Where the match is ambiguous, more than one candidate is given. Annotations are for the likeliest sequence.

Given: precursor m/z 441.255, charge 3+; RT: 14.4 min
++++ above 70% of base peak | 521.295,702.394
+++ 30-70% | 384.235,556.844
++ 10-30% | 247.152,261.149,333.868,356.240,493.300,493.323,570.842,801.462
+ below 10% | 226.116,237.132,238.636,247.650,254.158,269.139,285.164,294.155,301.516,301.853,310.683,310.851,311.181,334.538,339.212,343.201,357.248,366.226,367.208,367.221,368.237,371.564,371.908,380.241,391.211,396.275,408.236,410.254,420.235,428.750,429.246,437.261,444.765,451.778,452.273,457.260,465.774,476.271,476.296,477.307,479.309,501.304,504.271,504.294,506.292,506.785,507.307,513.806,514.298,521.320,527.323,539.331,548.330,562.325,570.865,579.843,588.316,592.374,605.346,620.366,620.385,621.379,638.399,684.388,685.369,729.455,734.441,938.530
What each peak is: y6 (702.394) | b4 (521.295) | b3 (384.235) | b10^2 (570.842) | a3 (356.240) | b4^2 (261.149) | a4 (493.300) | y7 (801.462) | b8^2 (465.774) | b8-NH3^2 (457.260) | y6-NH3 (685.369) | b5 (620.366) | b2 (285.164) | b5^2 (310.683) | b9^2 (514.298) | int. PRG (311.181) | b7^2 (437.261) | int. PRGPL (521.320) | y5 (605.346) | b7-NH3^2 (428.750) | b4-NH3 (504.271) | int. PRGP (408.236) | b10-NH3^2 (562.325) | b3-NH3 (367.208) | b3-H2O (366.226) | y5-NH3 (588.316) | y8 (938.530) | int. VPRG (410.254)
Match: RQVHVPRGPLY (99%)
Chemical formula: C60H96N20O14
Theoretical neutral mass: 1320.7415 Da
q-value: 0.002
From protein: Immunoglobulin superfamily member 8 (Igsf8, Q8R366)
Position in protein: 26-36
Measured neutral mass: 1320.743 Da

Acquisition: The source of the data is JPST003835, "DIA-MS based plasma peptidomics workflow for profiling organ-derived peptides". Source organism: Mus musculus. Recorded for this sample: material: cerebellum; extract: endogenous peptide extract. These peptides were analyzed without prior protease digestion. Measured on timsTOF HT.